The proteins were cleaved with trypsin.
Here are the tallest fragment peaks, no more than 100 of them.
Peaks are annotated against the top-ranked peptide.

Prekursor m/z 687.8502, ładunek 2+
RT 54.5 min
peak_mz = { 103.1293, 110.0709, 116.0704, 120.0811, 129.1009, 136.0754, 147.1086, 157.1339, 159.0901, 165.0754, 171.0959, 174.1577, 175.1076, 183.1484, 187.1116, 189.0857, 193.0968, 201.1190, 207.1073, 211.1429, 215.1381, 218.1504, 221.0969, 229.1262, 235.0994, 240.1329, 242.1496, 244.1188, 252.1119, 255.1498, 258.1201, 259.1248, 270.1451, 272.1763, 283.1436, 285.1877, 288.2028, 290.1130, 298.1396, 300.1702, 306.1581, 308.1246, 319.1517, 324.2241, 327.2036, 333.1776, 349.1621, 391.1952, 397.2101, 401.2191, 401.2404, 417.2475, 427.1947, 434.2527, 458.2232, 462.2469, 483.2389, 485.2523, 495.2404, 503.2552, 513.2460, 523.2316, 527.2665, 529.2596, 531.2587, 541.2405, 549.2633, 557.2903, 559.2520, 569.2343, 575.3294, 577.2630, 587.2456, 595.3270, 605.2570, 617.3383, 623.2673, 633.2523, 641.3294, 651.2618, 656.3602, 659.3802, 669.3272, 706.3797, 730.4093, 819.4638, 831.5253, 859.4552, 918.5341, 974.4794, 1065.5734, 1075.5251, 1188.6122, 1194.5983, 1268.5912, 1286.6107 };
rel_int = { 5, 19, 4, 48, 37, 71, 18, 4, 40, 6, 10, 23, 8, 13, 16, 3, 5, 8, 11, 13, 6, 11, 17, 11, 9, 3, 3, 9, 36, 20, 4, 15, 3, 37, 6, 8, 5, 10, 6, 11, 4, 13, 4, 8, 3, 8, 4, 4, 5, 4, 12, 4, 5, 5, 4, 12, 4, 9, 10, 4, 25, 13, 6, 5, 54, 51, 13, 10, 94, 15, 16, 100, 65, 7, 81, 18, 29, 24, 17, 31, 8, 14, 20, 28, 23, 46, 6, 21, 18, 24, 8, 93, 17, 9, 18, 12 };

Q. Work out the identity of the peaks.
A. 288.2028 = y2 +LR; 417.2475 = y3 +E; 659.3802 = y5 +LE; 730.4093 = y6 +A; 859.4552 = y7 +E; 974.4794 = y8 +D; 1075.5251 = y9 +T; 1188.6122 = y10 +L; 300.1702 = b2 +WL; 401.2191 = b3 +T; 529.2596 = y4-NH3; 272.1763 = a2; 159.0901 = W immonium

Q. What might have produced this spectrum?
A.
* WLTDEALEELR | secure